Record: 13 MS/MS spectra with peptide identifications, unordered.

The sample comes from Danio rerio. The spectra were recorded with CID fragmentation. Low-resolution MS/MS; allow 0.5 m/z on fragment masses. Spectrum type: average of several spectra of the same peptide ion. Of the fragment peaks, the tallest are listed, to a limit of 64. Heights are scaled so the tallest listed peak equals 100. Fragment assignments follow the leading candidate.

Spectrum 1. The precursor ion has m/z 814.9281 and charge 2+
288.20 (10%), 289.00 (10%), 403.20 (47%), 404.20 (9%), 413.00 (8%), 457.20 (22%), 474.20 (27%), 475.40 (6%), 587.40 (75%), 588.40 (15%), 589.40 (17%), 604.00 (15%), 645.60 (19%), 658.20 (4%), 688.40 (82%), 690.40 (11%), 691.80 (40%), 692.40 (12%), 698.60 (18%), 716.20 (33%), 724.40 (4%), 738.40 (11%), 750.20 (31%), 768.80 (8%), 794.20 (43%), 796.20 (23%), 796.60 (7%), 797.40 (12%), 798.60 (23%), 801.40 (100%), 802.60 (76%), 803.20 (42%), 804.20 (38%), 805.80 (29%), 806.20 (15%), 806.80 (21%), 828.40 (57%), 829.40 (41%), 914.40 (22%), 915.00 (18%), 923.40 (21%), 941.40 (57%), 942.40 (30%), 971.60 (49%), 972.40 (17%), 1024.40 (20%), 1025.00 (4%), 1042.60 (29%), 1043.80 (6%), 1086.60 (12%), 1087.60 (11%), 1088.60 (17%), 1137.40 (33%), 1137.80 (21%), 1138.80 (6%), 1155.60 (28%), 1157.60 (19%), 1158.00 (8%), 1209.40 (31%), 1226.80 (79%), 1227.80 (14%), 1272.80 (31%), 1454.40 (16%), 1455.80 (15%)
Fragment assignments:
288.20	y2
403.20	y3
404.20	y3 M+1
457.20	y4-NH3
474.20	y4
475.40	y4 M+1
587.40	y5
588.40	y5 M+1
658.20	b6
688.40	y6
801.40	y7
805.80	precursor-H2O 2+
828.40	b8
914.40	y8
923.40	b9-H2O
941.40	b9
942.40	b9 M+1
971.60	y9
972.40	y9 M+1
1024.40	b10-H2O
1042.60	b10
1086.60	y10
1155.60	b11
1157.60	y11
1226.80	b12
1227.80	b12 M+1
1272.80	y12
Possible sequences: {"DIQDADGIITLADLR": 0.99}

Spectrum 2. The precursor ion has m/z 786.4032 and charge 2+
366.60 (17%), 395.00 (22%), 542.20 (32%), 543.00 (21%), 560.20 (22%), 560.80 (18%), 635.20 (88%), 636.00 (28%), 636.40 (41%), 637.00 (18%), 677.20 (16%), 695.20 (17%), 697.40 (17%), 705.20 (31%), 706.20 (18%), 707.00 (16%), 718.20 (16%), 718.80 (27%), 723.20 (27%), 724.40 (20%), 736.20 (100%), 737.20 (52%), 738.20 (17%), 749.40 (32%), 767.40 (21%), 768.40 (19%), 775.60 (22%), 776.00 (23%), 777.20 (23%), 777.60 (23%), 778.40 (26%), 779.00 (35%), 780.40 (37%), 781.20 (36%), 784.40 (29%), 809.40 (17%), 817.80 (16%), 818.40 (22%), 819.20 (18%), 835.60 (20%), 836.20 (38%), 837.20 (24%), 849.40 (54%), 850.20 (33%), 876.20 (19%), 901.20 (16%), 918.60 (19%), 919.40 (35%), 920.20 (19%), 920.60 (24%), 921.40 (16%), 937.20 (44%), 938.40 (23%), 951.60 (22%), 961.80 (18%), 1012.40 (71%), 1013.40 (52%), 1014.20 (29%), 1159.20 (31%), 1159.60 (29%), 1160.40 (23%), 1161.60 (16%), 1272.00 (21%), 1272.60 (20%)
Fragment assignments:
395.00	b4-H2O
542.20	b5-H2O
560.20	b5
635.20	y5
705.20	b6-H2O
706.20	b6-H2O M+1
718.20	y6-H2O
723.20	b6
736.20	y6
737.20	y6 M+1
777.20	precursor-H2O 2+
818.40	b7-H2O
836.20	b7
837.20	b7 M+1
849.40	y7
919.40	b8-H2O
937.20	b8
1012.40	y8
1013.40	y8 M+1
1159.20	y9
1272.60	y10
Possible sequences: {"EGILFYITPDFEK": 0.99}

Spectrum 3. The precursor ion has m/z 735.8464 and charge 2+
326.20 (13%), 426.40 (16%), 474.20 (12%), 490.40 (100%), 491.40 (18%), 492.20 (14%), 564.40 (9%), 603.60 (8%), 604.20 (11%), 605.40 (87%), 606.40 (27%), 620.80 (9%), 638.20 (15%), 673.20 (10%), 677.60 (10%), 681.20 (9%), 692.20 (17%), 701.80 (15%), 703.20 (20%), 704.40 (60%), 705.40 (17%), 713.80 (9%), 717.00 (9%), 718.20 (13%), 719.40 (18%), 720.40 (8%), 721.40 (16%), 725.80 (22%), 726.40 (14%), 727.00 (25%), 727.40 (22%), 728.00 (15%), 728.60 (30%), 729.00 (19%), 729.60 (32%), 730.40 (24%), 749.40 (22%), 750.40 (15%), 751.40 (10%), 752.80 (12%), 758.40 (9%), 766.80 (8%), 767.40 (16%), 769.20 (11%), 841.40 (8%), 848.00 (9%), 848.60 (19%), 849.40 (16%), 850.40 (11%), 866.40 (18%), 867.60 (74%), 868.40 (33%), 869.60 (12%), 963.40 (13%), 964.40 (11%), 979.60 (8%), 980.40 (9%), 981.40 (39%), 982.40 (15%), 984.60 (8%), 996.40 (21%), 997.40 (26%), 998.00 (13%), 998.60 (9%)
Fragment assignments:
326.20	b3-H2O
490.40	y4
491.40	y4 M+1
564.40	y9 2+
604.20	b5
605.40	y5
606.40	y5 M+1
704.40	y6
705.40	y6 M+1
727.00	precursor-H2O 2+
749.40	b6-H2O
767.40	b6
866.40	b7
867.60	y7
868.40	y7 M+1
963.40	b8-H2O
979.60	y8-NH3
981.40	b8
982.40	b8 M+1
996.40	y8
Possible sequences: {"ETIMEYVDPVM(+15.99)K": 0.99}

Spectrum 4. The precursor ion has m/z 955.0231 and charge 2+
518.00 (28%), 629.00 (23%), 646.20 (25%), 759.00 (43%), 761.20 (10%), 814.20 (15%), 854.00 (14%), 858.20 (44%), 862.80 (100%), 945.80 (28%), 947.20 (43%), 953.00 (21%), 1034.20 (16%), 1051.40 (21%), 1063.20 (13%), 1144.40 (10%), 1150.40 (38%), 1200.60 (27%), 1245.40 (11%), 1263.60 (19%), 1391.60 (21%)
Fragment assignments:
518.00	y5
629.00	y6-NH3
646.20	y6
759.00	y7
814.20	y16 2+
854.00	y17-H2O 2+
858.20	y8
862.80	y17 2+
945.80	precursor-H2O 2+
1034.20	b11-NH3
1051.40	b11
1150.40	b12
1200.60	y12
1245.40	b13-H2O
1263.60	b13
1391.60	b14
Possible sequences: {"ALPDLQAGSVVVLQGGEQK": 0.90}

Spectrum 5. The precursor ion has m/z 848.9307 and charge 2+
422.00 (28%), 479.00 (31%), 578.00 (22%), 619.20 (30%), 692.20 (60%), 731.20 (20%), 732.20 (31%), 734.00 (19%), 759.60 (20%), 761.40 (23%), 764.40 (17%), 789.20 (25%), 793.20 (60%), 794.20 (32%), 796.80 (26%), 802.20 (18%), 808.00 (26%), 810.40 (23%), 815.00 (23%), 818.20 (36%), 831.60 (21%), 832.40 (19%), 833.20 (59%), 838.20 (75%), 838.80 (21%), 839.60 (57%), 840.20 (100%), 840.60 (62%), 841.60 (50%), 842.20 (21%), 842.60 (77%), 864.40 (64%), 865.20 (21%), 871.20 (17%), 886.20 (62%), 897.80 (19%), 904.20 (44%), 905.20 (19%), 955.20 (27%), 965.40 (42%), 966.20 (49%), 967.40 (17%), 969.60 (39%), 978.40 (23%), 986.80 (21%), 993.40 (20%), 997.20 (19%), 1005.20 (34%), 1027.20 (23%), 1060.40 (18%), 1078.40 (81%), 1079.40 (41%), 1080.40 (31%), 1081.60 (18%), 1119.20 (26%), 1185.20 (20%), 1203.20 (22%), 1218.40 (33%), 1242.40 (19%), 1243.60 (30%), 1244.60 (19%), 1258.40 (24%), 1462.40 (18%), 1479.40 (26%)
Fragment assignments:
422.00	y4
479.00	y5
578.00	y6
619.20	b6
692.20	y7
732.20	b7
793.20	y8
794.20	y8 M+1
833.20	b8
839.60	precursor-H2O 2+
840.60	precursor-NH3 2+
864.40	y9
904.20	b9
905.20	b9 M+1
965.40	y10
1005.20	b10
1060.40	y11-H2O
1078.40	y11
1079.40	y11 M+1
1119.20	b11
1218.40	b12
1258.40	b13-NH3
1462.40	b15-NH3
1479.40	b15
Possible sequences: {"DGGEFILTATNVGGFAK": 0.99}

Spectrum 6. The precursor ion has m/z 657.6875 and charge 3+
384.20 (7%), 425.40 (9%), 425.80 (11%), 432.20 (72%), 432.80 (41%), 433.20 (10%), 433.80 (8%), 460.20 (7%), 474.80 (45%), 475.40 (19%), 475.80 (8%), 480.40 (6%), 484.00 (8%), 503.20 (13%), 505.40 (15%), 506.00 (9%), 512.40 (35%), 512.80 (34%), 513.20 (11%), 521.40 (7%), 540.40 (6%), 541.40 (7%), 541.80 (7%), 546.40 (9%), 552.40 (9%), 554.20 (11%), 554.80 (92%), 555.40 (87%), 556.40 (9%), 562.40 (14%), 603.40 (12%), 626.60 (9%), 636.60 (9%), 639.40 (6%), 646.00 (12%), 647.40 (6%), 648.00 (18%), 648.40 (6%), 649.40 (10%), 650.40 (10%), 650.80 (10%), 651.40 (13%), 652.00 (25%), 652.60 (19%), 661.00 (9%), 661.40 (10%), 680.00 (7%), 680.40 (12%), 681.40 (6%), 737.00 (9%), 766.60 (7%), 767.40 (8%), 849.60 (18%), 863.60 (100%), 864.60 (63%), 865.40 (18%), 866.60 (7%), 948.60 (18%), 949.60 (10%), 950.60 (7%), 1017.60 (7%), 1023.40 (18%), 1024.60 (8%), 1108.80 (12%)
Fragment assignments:
425.40	b8 2+
432.20	y8 2+
474.80	b9 2+
512.40	y9 2+
554.80	b10 2+
555.40	y5
556.40	y5 M+1
603.40	b11 2+
766.60	y7
849.60	b8
863.60	y8
864.60	y8 M+1
948.60	b9
949.60	b9 M+1
1023.40	y9
1024.60	y9 M+1
1108.80	b10
Possible sequences: {"AGLQRPLLVC(+57.02)PPNSSYAK": 0.90}

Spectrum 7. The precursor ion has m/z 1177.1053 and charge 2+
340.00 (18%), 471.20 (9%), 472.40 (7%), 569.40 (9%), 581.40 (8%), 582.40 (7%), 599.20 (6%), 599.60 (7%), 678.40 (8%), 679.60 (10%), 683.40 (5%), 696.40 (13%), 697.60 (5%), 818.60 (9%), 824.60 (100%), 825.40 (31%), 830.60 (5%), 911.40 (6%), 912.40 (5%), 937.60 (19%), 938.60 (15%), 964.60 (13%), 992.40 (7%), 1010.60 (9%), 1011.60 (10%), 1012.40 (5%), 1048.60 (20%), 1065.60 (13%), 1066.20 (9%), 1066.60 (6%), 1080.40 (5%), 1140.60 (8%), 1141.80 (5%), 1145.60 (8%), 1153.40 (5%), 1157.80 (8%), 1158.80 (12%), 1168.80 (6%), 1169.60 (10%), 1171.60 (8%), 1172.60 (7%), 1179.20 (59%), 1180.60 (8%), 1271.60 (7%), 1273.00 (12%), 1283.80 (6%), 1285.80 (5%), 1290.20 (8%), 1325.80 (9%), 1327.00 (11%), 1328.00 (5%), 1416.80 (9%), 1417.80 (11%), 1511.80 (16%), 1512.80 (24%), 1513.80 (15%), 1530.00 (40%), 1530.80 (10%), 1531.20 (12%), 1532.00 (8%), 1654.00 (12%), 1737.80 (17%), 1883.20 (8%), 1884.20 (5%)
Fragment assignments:
471.20	y4
569.40	b5-H2O
581.40	y5-H2O
599.60	y5
683.40	b6-NH3
818.60	y15-H2O 2+
824.60	y8
825.40	y8 M+1
911.40	b8-H2O
937.60	y9
1010.60	b9-H2O
1011.60	b9-NH3
1012.40	b9-NH3 M+1
1048.60	y10-NH3
1065.60	y10
1271.60	b11-NH3
1325.80	y12
1416.80	b12
1511.80	b13-H2O
1512.80	b13-NH3
1513.80	b13-NH3 M+1
1530.00	b13
1530.80	b13 M+1
1654.00	y15
1737.80	b16-NH3
1883.20	b17
1884.20	b17 M+1
Possible sequences: {"EVEDNLNDVFLQIPGAQPVQK": 0.90}

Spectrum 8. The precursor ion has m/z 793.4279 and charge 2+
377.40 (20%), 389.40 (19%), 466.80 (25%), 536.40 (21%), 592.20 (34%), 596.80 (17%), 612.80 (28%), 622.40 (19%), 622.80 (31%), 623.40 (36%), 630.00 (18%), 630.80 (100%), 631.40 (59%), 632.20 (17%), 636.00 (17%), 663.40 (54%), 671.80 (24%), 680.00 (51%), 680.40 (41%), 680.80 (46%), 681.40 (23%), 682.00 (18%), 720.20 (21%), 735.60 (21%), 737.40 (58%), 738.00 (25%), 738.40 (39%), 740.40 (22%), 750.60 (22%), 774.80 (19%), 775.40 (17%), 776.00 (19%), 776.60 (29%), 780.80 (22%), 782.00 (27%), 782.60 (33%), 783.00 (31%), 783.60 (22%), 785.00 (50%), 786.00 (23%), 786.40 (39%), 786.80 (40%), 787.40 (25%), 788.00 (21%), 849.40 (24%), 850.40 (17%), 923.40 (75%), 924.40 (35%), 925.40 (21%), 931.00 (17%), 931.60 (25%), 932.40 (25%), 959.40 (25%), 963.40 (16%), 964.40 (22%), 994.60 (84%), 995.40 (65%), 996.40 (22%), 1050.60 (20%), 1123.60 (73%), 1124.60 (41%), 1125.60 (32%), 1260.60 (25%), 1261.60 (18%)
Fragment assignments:
389.40	y3
536.40	y4
623.40	y5
630.80	y10 2+
663.40	b6
680.40	y11 2+
737.40	y6
849.40	b7
923.40	y7
924.40	y7 M+1
963.40	b8
994.60	y8
995.40	y8 M+1
1050.60	b9
1123.60	y9
1124.60	y9 M+1
1260.60	y10
1261.60	y10 M+1
Possible sequences: {"IIVHEAWNSFTIR": 0.99}

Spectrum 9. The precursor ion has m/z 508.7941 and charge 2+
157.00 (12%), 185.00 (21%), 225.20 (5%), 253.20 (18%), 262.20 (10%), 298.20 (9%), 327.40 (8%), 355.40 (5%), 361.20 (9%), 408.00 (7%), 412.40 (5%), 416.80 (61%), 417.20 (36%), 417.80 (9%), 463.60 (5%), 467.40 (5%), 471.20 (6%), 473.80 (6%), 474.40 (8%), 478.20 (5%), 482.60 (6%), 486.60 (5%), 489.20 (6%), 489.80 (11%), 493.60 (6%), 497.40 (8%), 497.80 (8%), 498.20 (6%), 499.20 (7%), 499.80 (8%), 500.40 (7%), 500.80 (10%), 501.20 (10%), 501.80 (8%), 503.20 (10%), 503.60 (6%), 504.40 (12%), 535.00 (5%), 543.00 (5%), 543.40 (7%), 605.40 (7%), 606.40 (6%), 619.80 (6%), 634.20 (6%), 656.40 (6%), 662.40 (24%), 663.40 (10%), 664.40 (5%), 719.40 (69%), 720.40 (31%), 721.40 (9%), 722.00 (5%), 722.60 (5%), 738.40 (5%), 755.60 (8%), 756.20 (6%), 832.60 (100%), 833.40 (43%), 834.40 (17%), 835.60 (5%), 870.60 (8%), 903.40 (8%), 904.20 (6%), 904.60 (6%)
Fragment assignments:
157.00	a2
185.00	b2
262.20	y2
298.20	b3
361.20	y3
412.40	b5
416.80	y8 2+
474.40	y4
499.80	precursor-H2O 2+
543.40	b6
605.40	y5
656.40	b7
662.40	y6
663.40	y6 M+1
719.40	y7
720.40	y7 M+1
755.60	b8
832.60	y8
833.40	y8 M+1
870.60	b9
903.40	y9
Possible sequences: {"LALGGMLVDK": 0.99}

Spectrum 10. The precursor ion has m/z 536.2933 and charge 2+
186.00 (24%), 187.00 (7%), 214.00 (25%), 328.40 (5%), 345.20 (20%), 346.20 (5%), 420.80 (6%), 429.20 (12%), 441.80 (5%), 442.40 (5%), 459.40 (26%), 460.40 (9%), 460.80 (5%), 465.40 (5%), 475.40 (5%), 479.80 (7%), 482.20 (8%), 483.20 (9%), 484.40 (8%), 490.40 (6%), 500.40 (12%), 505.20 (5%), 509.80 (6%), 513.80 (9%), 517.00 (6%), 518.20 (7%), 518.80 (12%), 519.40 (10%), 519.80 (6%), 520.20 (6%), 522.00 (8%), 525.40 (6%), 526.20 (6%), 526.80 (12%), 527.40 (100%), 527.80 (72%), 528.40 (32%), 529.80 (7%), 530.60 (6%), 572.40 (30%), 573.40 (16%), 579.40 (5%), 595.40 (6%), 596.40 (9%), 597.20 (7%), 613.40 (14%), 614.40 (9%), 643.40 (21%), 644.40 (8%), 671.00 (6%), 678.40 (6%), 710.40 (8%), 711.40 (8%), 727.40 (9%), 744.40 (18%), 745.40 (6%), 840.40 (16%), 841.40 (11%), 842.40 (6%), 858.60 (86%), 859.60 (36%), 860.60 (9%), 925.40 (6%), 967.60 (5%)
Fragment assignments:
186.00	a2
214.00	b2
345.20	y3
429.20	b4
442.40	y4-NH3
459.40	y4
460.40	y4 M+1
482.20	b5-H2O
483.20	b5-NH3
500.40	b5
527.40	precursor-H2O 2+
572.40	y5
595.40	b6-H2O
596.40	b6-NH3
613.40	b6
643.40	y6
644.40	y6 M+1
710.40	b7-NH3
727.40	b7
744.40	y7
745.40	y7 M+1
840.40	y8-H2O
841.40	y8-H2O M+1
858.60	y8
859.60	y8 M+1
925.40	b9
Possible sequences: {"NVNTALNPTK": 0.99}

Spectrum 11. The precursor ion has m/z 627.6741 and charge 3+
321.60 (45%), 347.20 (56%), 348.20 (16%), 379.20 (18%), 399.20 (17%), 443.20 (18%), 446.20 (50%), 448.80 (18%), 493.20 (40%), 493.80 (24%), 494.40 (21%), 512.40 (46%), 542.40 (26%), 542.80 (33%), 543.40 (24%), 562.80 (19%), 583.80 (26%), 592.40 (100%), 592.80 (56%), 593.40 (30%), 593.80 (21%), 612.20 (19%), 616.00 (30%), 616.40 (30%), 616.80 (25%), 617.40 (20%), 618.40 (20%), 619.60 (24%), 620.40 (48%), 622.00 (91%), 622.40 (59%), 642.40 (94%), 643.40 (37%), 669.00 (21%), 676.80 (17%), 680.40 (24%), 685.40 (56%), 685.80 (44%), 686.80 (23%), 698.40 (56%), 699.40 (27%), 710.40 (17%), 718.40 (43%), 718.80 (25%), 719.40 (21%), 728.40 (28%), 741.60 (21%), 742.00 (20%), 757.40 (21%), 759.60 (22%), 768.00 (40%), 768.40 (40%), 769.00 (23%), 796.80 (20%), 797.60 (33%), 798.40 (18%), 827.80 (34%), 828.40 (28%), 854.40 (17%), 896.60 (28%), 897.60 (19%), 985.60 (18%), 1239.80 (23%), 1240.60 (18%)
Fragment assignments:
347.20	y3
379.20	y7 2+
399.20	b4
446.20	y4
448.80	b9 2+
493.20	y9 2+
512.40	b5
542.80	y10 2+
562.80	b11 2+
592.40	y11 2+
620.40	b12 2+
622.00	precursor-H2O 3+
642.40	y6
643.40	y6 M+1
669.00	b13 2+
680.40	b7-H2O
685.40	y13 2+
698.40	b7
699.40	b7 M+1
718.40	b14 2+
742.00	y14 2+
757.40	y7
768.00	b15 2+
796.80	b16 2+
797.60	b8
798.40	b8 M+1
827.80	y16 2+
854.40	y8-NH3 or b17 2+
896.60	b9
897.60	b9 M+1
985.60	y9
1239.80	b12
Possible sequences: {"LITAIGEVVNNDPVVGDR": 0.99}

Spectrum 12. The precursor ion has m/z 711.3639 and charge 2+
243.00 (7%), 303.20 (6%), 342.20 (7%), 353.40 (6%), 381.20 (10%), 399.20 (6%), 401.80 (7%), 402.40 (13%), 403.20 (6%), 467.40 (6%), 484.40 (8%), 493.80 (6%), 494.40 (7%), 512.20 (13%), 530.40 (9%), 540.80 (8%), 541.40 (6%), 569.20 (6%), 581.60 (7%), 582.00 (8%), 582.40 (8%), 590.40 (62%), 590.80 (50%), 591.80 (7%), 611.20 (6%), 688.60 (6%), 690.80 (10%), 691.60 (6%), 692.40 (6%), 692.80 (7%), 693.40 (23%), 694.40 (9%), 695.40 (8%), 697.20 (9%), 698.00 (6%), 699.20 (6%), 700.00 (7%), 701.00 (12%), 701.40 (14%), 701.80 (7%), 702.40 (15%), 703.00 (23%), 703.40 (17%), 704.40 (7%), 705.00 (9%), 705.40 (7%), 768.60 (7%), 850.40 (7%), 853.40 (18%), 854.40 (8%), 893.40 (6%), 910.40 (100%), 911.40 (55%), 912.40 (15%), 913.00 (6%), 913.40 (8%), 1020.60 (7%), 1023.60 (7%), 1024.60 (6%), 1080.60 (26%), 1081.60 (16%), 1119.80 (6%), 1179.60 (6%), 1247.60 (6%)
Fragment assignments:
303.20	y2
342.20	b3
381.20	b4-H2O
399.20	b4
402.40	y3
484.40	a5
494.40	b5-H2O
512.20	b5 or y8 2+
530.40	y4
540.80	y9 2+
541.40	a6
590.40	y10 2+
693.40	y5
694.40	y5 M+1
701.40	a7
702.40	precursor-H2O 2+
853.40	y6
854.40	y6 M+1
893.40	y7-NH3
910.40	y7
911.40	y7 M+1
1020.60	b9
1023.60	y8
1024.60	y8 M+1
1080.60	y9
1081.60	y9 M+1
1179.60	y10
1247.60	b11
Possible sequences: {"LEVGIGC(+57.02)YQVQR": 0.99}

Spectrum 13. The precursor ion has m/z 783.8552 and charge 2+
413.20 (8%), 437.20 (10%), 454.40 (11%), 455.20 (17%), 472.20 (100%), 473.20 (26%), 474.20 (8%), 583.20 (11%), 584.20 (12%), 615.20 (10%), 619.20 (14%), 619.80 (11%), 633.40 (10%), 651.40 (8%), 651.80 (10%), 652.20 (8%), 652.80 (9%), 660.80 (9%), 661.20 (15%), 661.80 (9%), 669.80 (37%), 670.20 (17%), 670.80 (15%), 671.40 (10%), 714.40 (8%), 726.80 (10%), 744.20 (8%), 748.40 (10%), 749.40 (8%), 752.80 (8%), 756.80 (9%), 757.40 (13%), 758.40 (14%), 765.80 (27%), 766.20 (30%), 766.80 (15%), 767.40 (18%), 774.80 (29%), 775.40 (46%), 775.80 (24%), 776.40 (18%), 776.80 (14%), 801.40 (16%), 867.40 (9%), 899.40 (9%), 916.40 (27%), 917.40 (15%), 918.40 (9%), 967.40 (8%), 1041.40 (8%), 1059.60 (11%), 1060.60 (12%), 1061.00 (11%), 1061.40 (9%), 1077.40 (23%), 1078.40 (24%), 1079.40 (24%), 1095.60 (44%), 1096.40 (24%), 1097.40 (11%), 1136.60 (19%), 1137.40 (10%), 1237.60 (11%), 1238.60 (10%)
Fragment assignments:
413.20	b4-H2O
455.20	y4-NH3
472.20	y4
473.20	y4 M+1
633.40	b6-H2O
651.40	b6
669.80	y12 2+
714.40	y6
748.40	b7-H2O
766.20	b7
774.80	precursor-H2O 2+
801.40	y7
899.40	y8-NH3
916.40	y8
917.40	y8 M+1
967.40	b9
1077.40	b10-H2O
1078.40	b10-NH3
1095.60	b10
1096.40	b10 M+1
1136.60	y10
1137.40	y10 M+1
1237.60	y11
1238.60	y11 M+1
Possible sequences: {"DLTTGYDSNQPNNK": 0.99}